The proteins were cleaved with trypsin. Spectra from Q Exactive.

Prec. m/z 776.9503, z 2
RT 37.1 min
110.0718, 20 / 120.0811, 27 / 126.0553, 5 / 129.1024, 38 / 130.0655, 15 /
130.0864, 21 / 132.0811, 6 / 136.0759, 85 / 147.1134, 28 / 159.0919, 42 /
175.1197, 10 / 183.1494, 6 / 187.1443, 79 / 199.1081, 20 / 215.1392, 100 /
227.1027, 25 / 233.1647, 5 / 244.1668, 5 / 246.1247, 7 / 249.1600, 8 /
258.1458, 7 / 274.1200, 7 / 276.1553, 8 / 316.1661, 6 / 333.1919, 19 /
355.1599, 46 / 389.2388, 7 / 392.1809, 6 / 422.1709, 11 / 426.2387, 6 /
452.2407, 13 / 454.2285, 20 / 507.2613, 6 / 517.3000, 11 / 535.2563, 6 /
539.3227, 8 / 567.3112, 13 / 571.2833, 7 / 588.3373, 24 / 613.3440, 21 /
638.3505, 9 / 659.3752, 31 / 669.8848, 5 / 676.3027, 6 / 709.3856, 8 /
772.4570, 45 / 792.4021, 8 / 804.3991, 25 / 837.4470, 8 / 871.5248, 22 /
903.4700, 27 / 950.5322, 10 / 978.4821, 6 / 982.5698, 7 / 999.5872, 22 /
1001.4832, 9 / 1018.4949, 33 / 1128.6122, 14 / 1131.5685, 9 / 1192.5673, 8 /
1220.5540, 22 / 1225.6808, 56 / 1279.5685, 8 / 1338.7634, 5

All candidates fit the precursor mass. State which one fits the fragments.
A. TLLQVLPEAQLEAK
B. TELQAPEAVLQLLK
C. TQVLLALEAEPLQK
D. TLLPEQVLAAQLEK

Candidate D: TLLPEQVLAAQLEK. Matched ions (b and y): 8 for A, 1 for B, 1 for C and 14 for D.

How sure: almost certain, 99%
Interpreted peaks: 215.1392: b2, 187.1443: a2, 1225.6808: y11, 355.1599: PEQ internal, 772.4570: y7, 129.1024: y1-H2O, 659.3752: y6, 147.1134: y1, 227.1027: PE internal, 588.3373: y5, 999.5872: y9, 871.5248: y8, 613.3440: y11++, 130.0864: y1-NH3, 454.2285: PEQV internal, 199.1081: PE-CO internal, 567.3112: PEQVL internal, 517.3000: y4, 638.3505: PEQVLA internal, 276.1553: y2, 389.2388: y3, 258.1458: y2-H2O, 1338.7634: y12, 669.8848: y12++